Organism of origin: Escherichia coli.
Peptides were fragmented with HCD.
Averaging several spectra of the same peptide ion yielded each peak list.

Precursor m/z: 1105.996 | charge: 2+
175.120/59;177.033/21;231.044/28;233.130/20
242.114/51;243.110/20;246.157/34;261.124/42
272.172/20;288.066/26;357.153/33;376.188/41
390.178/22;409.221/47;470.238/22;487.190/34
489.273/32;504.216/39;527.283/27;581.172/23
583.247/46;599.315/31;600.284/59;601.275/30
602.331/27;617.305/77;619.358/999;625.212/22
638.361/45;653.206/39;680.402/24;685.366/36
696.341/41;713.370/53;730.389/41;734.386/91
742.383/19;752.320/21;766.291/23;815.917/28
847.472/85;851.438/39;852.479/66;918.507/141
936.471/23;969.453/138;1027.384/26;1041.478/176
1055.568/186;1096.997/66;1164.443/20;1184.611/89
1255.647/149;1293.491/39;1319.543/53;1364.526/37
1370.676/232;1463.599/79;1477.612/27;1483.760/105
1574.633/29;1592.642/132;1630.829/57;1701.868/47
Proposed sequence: TC(gsh)AFIDAEHALDPIYAR
Estimated probability: 0.99
Elemental formula: C95H143N25O32S2
Calculated monoisotopic mass: 2209.9772 Da
From protein: Protein RecA (recA, P0A7G6)
Location: 90-106
Order not shown by the fragments: T1-C2, P13-I14
Fragment assignments:
175.120,y1
246.157,y2
376.188,int(FID)
409.221,y3
581.172,b3
602.331,y5-NH3
619.358,y5
734.386,y6
742.383,y13++
815.917,y14++
847.472,y7
851.438,y15++
918.507,y8
1027.384,b7
1055.568,y9
1096.997,prec-H2O++
1184.611,y10
1255.647,y11
1293.491,b9
1364.526,b10
1370.676,y12
1477.612,b11
1483.760,y13
1574.633,b12-H2O
1592.642,b12
1630.829,y14
1701.868,y15